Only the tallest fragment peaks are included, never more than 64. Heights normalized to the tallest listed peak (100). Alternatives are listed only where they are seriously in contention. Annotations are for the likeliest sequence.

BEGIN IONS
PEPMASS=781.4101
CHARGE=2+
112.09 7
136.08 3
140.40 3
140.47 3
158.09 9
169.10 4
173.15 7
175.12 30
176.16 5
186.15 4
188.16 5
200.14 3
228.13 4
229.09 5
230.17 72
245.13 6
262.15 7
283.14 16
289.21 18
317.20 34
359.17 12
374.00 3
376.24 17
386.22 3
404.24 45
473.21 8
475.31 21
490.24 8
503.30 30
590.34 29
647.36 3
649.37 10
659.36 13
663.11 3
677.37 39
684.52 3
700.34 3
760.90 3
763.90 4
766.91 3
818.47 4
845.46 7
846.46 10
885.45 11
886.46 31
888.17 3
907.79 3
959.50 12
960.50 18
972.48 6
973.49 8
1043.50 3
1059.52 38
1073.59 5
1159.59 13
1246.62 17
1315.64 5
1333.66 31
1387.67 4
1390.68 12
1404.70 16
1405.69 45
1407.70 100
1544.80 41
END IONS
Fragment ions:
175.12  y1
262.15  y2
490.24  y4
885.45  y8
972.48  y9
1059.52  y10
317.20  b1
404.24  b2
503.30  b3
590.34  b4
677.37  b5
845.46  b7
959.50  b8
158.09  y1-NH3
245.13  y2-NH3
359.17  y3-NH3
473.21  y4-NH3
700.34  y6-NH3
386.22  b2-H2O
659.36  b5-H2O
289.21  a1
376.24  a2
475.31  a3
649.37  a5
169.10  int. PA
200.14  int. NI-CO
228.13  int. NI
229.09  int. NN
283.14  int. PAN
112.09  immonium R-NH3
230.17  tag ion
Call: (+229.16)-SSVSSPANINNSR
Estimated probability: 99%
Molecular formula: C60[13C]4H109N20[15N]O24
Error: -0.2 ppm
Explained intensity: 56%
From protein: Mineralocorticoid receptor (NR3C2, P08235)
Residues: 295-307
Species: Homo sapiens
Residues whose order the peaks leave open: P6-A7

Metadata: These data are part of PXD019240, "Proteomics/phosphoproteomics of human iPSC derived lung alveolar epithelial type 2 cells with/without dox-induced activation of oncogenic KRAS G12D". The specimen is from Homo sapiens. Sample conditions: strain: iPSC line with NKX2-1 GFP and SFTPC tdTomato reporters; material: iPSC-derived alveolar epithelial type 2 cells; genotype: doxycycline-inducible KRAS G12D in AAVS1; extract: whole proteome; tmt mix: doxycycline vs vehicle. Protease used: trypsin. Instrument = Q Exactive HF-X. Multiply charged fragments may be listed at their singly charged m/z, since the data were charge-deconvoluted.